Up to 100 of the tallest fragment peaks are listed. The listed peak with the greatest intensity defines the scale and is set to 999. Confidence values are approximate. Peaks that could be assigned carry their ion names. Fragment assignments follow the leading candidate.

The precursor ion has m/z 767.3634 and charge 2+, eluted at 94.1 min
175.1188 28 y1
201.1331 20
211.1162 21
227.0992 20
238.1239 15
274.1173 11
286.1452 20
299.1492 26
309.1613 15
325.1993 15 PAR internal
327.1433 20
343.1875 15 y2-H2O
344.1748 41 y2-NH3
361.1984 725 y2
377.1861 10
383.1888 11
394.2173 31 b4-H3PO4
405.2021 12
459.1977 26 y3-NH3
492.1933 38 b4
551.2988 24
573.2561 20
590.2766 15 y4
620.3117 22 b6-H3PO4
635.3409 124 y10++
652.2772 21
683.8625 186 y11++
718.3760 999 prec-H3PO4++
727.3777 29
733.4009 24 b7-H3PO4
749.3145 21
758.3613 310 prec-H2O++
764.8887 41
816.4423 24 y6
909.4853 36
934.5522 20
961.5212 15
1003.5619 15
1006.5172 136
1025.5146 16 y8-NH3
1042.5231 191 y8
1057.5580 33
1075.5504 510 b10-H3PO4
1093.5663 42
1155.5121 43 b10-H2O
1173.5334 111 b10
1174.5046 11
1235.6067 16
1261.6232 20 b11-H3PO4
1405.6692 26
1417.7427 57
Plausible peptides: {"S(+79.97)PARPEILNDWR": 0.99}
Modified residues: phosphorylation on S1
Monoisotopic mass: 1532.7137 Da
Bonds covered: 7 of 11
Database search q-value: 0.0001
Observed mass: 1532.712 Da

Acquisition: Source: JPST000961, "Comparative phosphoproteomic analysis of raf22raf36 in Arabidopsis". Source organism: Arabidopsis thaliana. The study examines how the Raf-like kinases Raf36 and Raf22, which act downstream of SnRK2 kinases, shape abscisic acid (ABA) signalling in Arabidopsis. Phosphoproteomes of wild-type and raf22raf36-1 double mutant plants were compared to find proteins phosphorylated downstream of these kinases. The proteins underwent trypsin digestion. Acquisition instrument: TripleTOF 5600.